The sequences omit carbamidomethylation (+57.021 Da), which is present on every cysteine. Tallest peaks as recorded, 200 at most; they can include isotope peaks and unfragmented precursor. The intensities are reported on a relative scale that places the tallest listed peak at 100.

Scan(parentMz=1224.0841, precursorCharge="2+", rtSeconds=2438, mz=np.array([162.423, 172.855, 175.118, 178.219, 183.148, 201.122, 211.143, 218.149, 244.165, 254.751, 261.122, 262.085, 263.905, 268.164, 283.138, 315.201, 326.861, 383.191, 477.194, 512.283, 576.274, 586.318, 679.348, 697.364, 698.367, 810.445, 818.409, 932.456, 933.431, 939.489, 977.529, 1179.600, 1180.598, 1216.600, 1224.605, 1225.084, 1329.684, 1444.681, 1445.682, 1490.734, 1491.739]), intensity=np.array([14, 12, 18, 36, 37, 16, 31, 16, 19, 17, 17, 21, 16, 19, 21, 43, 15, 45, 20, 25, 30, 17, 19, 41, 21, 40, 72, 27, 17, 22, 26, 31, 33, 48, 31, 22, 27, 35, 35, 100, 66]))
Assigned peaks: b4 = 383.191, y3 = 315.201, b6 = 697.364, b7 = 810.445, a2 = 183.148, y13-CH4SO M+1 = 1445.682, y13-CH4SO = 1444.681, b2 = 211.143, y5 = 576.274, y5-CH4SO = 512.283, b8 = 939.489, b6 M+1 = 698.367, int PYTD = 477.194, b6-H2O = 679.348, b3 = 268.164, y8 = 933.431, y2 = 218.149, y2-NH3 = 201.122
Ranked matches:
1. [+26.0157]-LAGDKWLEPYTDVEIDNM[+15.9949]PAK, probability 90%
Modified residues: an acetaldehyde adduct on the N-terminus and oxidation on M18; Calculated monoisotopic mass: 2446.1726 Da; Mass error: -7.8 ppm; Explained intensity: 42%; Protein match: Ferrochelatase (hemH, A5FLE0); Observed mass: 2446.154 Da; Residues whose order the peaks leave open: L1-A2, K5-W6, P9-V13, E14-D16, N17-M18, A20-K21

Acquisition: The sample was obtained from Flavobacterium johnsoniae UW101. Sample conditions: strain: UW101; material: soluble fraction; extract: SDS-PAGE gel bands, trypsin digest. Digestion protease: trypsin. Spectra were acquired on Orbitrap Fusion Lumos.